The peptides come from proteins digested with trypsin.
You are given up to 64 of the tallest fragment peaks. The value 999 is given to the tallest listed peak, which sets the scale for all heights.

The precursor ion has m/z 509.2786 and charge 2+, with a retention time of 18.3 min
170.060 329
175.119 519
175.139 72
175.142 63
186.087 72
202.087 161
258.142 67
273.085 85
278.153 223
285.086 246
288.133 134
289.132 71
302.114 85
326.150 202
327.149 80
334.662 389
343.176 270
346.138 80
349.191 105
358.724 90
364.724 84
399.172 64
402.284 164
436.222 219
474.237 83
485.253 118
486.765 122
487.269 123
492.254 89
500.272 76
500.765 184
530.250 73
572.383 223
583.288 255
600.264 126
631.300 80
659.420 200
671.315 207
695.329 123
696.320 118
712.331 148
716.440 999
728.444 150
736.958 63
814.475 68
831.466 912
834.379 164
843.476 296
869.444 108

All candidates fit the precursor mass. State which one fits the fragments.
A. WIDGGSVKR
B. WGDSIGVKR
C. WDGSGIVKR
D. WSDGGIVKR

Candidate C, WDGSGIVKR.

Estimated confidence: 0.99
Fragment matches: 716.440 y7, 831.466 y8, 175.119 y1, 572.383 y5, 659.420 y6, 500.765 parent-NH3 2+, 402.284 y3, 358.724 y7 2+, 302.114 b2, 500.272 parent-H2O 2+, 258.142 int(SGI)